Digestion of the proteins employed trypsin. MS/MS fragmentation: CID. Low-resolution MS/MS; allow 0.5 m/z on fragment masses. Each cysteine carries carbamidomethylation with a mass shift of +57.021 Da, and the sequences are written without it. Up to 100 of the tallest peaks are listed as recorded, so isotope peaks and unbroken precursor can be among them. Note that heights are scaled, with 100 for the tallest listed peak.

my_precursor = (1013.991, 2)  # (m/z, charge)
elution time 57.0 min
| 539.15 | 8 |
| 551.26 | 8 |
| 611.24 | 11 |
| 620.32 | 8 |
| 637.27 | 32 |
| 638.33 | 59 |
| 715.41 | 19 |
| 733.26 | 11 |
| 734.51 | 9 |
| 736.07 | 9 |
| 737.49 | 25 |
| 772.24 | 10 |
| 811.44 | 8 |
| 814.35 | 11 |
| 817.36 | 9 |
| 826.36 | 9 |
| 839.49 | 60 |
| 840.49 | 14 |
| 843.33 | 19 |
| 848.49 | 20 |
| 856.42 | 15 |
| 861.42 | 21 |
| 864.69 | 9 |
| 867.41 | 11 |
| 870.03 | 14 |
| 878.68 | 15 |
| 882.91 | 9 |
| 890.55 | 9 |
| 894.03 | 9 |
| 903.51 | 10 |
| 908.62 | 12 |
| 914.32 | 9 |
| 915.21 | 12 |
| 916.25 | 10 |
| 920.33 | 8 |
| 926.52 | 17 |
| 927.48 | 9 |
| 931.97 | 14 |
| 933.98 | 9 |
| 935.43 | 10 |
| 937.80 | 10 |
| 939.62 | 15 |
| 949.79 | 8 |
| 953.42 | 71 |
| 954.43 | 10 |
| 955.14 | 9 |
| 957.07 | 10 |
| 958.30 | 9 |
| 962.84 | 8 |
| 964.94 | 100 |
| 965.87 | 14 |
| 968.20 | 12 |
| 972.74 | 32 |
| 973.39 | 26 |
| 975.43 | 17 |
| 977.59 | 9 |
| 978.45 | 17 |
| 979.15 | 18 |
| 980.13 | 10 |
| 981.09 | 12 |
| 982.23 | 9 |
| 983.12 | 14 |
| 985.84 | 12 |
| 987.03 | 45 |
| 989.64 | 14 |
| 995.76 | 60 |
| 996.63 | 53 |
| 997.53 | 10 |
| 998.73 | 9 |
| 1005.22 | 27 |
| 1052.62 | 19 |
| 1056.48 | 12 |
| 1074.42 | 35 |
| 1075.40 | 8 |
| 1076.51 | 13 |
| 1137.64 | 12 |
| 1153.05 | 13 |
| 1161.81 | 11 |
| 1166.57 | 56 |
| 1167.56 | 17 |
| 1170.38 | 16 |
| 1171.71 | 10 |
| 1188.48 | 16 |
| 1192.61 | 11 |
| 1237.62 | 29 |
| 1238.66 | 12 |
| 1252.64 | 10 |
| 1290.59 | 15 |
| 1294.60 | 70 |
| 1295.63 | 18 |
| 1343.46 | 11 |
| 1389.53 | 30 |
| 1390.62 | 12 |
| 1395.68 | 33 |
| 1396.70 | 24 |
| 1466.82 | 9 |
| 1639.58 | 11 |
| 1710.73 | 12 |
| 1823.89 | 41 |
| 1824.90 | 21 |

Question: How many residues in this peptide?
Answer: It has 20 residues.

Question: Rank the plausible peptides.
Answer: SALCEATGANVSEVSYAIGK
Confidence in the match: 0.99

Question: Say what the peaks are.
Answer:
y5	551.26
y6-H2O	620.32
y6	638.33
b7	733.26
y7	737.49
b8-H2O	772.24
b9-H2O	843.33
b9	861.42
y9-H2O or y18++	935.43
y9	953.42
y9 M+1	954.43
b10	975.43
precursor-H2O++	1005.22
y10	1052.62
b11-H2O	1056.48
b11	1074.42
b11 M+1	1075.40
y11	1166.57
y11 M+1	1167.56
y12	1237.62
y12 M+1	1238.66
b13	1290.59
y13	1294.60
y13 M+1	1295.63
b14	1389.53
b14 M+1	1390.62
y14	1395.68
y14 M+1	1396.70
y15	1466.82
b17	1710.73
b18	1823.89
b18 M+1	1824.90